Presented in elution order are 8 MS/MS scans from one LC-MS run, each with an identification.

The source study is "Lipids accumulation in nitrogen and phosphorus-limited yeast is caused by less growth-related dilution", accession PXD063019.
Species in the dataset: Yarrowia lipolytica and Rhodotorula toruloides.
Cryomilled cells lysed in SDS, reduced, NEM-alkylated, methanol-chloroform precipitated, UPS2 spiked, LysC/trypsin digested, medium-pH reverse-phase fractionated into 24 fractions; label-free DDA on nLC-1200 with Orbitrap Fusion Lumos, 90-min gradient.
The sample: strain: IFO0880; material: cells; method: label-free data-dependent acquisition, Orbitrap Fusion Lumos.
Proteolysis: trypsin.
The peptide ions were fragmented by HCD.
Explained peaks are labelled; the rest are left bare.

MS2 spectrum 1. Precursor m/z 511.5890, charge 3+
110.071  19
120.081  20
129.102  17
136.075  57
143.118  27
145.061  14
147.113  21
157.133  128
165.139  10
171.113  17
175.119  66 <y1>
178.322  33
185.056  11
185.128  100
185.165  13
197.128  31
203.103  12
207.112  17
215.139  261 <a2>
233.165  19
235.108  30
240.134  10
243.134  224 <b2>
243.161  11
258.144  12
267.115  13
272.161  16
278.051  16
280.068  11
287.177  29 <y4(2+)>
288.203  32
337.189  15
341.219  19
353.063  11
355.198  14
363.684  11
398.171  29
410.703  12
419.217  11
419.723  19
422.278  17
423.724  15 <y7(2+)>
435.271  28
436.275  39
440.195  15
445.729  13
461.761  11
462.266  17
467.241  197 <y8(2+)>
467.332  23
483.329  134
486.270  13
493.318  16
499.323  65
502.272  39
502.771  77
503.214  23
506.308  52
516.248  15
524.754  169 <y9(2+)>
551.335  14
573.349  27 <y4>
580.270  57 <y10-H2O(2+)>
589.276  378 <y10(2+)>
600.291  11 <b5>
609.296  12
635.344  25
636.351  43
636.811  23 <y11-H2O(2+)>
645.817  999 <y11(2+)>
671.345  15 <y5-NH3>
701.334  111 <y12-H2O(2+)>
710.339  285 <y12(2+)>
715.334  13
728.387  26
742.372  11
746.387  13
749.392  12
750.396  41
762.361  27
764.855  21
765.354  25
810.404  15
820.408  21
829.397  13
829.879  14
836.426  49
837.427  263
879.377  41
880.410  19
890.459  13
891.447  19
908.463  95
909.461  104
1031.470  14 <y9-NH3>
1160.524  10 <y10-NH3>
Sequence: LEIEDSSADELRR - 0.99
Probably co-isolated: LASNEAFIR, 2+, precursor 510.78. Ions: 185.128 (b2), 272.161 (b3), 288.203 (y2), 435.271 (y3), 506.308 (y4), 749.392 (y6), 836.426 (y7)

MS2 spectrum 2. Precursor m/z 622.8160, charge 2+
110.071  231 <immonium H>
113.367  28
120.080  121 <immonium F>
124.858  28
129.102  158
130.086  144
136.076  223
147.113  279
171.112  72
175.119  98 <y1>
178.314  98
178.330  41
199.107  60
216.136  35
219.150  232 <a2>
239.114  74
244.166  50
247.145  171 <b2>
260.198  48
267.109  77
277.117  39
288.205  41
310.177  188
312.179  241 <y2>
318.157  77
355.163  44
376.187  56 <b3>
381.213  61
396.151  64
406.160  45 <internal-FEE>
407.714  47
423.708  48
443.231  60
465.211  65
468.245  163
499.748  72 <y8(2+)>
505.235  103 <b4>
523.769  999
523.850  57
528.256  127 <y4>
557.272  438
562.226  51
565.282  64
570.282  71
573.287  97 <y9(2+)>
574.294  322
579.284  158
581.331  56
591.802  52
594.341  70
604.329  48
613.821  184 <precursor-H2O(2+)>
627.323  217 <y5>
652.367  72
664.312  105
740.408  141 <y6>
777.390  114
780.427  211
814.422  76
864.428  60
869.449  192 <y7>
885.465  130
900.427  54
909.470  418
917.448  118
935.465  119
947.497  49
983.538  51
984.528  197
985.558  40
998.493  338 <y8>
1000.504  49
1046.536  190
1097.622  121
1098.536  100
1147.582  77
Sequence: VFEEIVTDHR - 0.99

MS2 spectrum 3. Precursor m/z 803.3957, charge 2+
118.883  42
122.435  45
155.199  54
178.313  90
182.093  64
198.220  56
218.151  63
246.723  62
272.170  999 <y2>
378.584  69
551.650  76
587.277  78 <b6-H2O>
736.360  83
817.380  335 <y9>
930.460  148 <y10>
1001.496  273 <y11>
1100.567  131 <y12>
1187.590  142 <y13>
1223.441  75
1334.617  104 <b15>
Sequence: APSYSVAIGASSAGDPR - 0.90

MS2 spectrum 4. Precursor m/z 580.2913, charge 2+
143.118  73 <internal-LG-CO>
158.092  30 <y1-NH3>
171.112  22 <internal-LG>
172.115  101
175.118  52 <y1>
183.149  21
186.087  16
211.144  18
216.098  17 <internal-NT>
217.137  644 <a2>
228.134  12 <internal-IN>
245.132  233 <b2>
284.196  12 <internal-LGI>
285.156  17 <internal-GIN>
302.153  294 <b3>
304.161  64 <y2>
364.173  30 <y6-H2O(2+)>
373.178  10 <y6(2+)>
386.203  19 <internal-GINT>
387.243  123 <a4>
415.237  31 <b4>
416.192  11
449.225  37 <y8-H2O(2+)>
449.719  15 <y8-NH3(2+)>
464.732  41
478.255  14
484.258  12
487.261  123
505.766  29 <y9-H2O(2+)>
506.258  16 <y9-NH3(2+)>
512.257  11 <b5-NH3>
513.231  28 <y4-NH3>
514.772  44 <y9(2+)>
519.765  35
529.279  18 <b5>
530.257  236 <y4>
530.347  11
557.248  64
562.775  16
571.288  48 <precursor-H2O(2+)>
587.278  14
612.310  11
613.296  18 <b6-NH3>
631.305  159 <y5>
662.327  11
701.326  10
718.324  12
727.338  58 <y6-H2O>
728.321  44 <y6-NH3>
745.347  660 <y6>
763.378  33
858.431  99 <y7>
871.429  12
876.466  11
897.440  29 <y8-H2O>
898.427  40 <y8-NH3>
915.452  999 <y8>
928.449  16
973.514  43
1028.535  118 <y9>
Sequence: MLGINTPEER - 0.99

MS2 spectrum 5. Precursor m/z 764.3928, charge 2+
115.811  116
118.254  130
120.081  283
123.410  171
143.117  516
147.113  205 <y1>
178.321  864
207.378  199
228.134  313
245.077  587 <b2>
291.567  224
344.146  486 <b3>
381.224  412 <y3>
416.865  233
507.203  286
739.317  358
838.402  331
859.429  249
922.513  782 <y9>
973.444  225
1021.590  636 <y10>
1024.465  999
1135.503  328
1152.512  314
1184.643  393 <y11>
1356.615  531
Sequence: DEVYVNGASVLPHK - 0.90
Protein: mannose-1-phosphate guanylyltransferase (FGENESH: predicted gene_6.417, A0A061AYE4); Residues: 342-355

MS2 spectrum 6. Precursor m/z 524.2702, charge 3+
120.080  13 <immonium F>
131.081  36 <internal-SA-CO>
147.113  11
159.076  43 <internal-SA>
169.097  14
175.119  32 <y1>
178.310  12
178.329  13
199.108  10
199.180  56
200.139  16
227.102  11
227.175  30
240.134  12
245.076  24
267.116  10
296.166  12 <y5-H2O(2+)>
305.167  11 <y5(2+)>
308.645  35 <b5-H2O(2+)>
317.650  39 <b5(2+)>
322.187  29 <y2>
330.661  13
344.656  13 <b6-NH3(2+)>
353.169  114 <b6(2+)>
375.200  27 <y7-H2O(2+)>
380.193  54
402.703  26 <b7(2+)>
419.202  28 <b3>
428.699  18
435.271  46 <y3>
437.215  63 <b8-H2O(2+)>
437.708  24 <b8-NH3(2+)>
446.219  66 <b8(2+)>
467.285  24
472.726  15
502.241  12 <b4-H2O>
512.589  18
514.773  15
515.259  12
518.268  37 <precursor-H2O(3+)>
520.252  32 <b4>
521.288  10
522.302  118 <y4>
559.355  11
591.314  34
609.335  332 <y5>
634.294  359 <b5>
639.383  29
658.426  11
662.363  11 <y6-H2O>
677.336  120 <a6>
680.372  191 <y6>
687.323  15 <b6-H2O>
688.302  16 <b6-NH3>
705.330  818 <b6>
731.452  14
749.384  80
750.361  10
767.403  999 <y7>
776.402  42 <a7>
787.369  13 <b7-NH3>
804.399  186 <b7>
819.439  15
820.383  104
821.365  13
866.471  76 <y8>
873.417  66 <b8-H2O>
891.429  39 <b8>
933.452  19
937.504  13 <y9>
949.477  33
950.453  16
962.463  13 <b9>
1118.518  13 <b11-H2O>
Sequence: RFDTNAVSASSLFR - 0.99

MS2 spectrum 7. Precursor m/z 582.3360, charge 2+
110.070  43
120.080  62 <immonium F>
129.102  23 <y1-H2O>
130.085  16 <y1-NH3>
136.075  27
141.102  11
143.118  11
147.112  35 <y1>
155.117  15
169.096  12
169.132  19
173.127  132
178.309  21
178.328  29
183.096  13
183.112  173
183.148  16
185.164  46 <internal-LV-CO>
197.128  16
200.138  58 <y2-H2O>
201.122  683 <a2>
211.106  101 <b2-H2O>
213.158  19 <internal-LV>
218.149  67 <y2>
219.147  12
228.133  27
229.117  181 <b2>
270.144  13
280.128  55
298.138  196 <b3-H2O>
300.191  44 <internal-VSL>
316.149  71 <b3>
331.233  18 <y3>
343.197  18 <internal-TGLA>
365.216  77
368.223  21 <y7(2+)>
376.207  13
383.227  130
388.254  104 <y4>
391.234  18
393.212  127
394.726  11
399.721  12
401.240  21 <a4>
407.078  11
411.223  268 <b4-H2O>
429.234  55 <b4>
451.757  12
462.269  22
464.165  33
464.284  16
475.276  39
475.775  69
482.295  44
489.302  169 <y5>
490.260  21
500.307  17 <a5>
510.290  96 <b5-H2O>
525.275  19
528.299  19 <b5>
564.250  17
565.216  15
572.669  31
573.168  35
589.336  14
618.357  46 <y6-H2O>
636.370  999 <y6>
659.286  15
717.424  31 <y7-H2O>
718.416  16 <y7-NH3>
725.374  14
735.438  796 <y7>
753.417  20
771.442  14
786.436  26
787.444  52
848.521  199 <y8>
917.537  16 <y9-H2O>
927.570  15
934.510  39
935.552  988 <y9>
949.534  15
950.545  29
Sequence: EVSLVFTGLAK - 0.99

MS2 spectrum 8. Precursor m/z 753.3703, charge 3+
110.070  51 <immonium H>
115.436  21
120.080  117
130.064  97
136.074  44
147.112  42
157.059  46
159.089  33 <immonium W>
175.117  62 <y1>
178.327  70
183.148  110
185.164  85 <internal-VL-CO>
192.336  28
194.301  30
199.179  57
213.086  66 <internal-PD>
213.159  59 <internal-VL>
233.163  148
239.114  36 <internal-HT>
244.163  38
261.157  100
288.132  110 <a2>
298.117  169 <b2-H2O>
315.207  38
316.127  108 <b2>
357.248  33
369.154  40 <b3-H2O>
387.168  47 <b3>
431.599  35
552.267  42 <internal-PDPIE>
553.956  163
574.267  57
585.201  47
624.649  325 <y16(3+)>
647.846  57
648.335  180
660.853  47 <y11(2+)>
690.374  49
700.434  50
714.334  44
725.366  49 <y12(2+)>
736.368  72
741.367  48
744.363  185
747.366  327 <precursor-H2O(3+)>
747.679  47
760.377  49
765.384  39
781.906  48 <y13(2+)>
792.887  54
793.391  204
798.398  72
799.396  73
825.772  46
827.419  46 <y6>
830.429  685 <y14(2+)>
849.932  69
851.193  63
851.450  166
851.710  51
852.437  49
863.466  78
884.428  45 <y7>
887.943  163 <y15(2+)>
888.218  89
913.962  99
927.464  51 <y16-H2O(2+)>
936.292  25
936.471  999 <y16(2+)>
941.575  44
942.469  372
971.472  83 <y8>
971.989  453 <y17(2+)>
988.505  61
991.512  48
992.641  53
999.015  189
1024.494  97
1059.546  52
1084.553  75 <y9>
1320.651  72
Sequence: EWAPDPIEHVLSGHTDWIR - 0.99
Protein: Protein transporter SEC13 (FGENESH: predicted gene_9.227, A0A0K3CKP6); Residues: 213-231